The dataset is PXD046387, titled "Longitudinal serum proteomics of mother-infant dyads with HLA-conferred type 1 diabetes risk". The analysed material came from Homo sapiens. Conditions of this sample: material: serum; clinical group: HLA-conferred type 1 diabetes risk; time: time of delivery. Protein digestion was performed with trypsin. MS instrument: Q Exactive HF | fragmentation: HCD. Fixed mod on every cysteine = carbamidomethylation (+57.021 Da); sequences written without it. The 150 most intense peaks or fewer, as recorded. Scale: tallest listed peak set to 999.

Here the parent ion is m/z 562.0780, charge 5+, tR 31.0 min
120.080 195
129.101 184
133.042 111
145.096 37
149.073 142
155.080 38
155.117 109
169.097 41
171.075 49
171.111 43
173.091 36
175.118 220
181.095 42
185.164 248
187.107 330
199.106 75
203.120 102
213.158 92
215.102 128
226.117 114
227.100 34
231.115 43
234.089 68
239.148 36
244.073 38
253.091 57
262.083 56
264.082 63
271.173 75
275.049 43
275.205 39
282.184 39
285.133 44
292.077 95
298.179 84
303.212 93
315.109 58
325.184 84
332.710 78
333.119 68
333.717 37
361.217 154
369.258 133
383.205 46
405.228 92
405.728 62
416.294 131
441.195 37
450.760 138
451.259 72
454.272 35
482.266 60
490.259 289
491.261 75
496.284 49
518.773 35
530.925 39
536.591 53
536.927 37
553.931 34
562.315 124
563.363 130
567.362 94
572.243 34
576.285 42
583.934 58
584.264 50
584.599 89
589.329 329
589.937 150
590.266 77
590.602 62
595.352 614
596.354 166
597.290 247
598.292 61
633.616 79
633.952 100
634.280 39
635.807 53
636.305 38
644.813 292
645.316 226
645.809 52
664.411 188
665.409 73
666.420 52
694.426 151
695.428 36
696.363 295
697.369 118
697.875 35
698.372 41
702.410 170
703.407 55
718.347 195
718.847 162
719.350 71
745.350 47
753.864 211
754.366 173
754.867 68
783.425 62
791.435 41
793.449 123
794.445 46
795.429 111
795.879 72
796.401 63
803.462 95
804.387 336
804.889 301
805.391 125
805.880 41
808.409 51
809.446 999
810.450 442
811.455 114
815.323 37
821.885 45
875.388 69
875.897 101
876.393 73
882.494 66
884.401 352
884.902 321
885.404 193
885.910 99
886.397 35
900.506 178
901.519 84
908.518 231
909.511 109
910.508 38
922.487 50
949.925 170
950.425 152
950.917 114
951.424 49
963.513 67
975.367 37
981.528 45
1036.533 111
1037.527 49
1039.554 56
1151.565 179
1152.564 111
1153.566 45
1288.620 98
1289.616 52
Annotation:
275.205: y(2)
664.411: y(5)
332.710: y(5)^2
793.449: y(6)
922.487: y(7)
1036.533: y(8)
518.773: y(8)^2
1151.565: y(9)
576.285: y(9)^2
1288.620: y(10)
644.813: y(10)^2
718.347: y(11)^2
753.864: y(12)^2
804.387: y(13)^2
536.591: y(13)^3
884.401: y(14)^2
589.937: y(14)^3
949.925: y(15)^2
633.616: y(15)^3
213.158: b(2)
369.258: b(3)
595.352: b(5)
298.179: b(5)^2
694.426: b(6)
809.446: b(7)
405.228: b(7)^2
908.518: b(8)
1039.554: b(9)
129.101: y(1)-18
635.807: y(10)-18^2
745.350: y(12)-17^2
795.879: y(13)-17^2
875.388: y(14)-18^2
875.897: y(14)-17^2
791.435: b(7)-18
185.164: a(2)
567.362: a(5)
145.096: internal-TA-28
155.080: internal-TA-18
173.091: internal-TA
187.107: internal-VD-28
199.106: internal-PE-28
203.120: internal-VM-28
215.102: internal-VD
227.100: internal-PE
231.115: internal-VM
234.089: internal-CT-28
244.073: internal-CT-18
253.091: internal-HD
262.083: internal-CT
264.082: internal-MC-28
285.133: internal-FH
292.077: internal-MC
383.205: internal-RPE
441.195: internal-PEVD
120.080: imm(F)
133.042: imm(C(cam))
405.728: b(7)^2 M+1
536.927: y(13)^3 M+1
590.266: y(14)^3 M+1
590.602: y(14)^3 M+2
596.354: b(5) M+1
633.952: y(15)^3 M+1
636.305: y(10)-18^2 M+1
645.316: y(10)^2 M+1
665.409: y(5) M+1
695.428: b(6) M+1
718.847: y(11)^2 M+1
719.350: y(11)^2 M+2
754.366: y(12)^2 M+1
754.867: y(12)^2 M+2
794.445: y(6) M+1
804.889: y(13)^2 M+1
805.391: y(13)^2 M+2
810.450: b(7) M+1
811.455: b(7) M+2
876.393: y(14)-17^2 M+1
884.902: y(14)^2 M+1
885.404: y(14)^2 M+2
885.910: y(14)^2 M+3
950.425: y(15)^2 M+1
1037.527: y(8) M+1
1152.564: y(9) M+1
1153.566: y(9) M+2
1289.616: y(10) M+1
Hits:
- LVRPEVDVMCTAFHDNEET(fo)FLKK (70%)
- LVRPEVDVMCTAFHDNEETFLK(fo)K (15%)
Observed mass: 2805.354 Da